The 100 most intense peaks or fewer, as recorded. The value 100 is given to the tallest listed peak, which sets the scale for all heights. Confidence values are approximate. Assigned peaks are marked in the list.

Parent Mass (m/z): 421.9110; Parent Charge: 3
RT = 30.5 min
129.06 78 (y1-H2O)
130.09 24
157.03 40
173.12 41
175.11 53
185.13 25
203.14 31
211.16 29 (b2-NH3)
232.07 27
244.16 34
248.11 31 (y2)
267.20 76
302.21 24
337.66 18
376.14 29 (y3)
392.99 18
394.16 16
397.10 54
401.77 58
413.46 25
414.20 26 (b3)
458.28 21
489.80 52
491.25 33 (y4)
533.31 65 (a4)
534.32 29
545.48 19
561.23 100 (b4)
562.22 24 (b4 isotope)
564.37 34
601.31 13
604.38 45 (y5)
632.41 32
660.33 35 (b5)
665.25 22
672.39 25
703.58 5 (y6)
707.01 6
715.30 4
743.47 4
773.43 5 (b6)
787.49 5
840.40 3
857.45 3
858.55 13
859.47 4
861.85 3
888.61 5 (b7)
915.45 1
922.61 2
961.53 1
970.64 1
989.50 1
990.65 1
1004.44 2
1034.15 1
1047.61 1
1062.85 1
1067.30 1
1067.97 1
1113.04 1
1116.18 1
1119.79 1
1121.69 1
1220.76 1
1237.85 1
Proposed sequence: ARWFVLDKTK (0.99)
Modifications: none; Formula: C60H94N16O14; Error: -1.9 ppm; Intensity explained: 37%; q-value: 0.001; Precursor neutral mass: 1262.711 Da; Residues the ladder does not order: A1-W3, T9-K10

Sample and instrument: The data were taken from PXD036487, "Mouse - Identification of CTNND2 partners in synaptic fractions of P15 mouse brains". Taxonomy: Mus musculus. Protease: trypsin. Instrument used: Orbitrap Fusion. Fragmentation used: HCD. Fragments were measured at unit resolution, so match them within 0.5 m/z.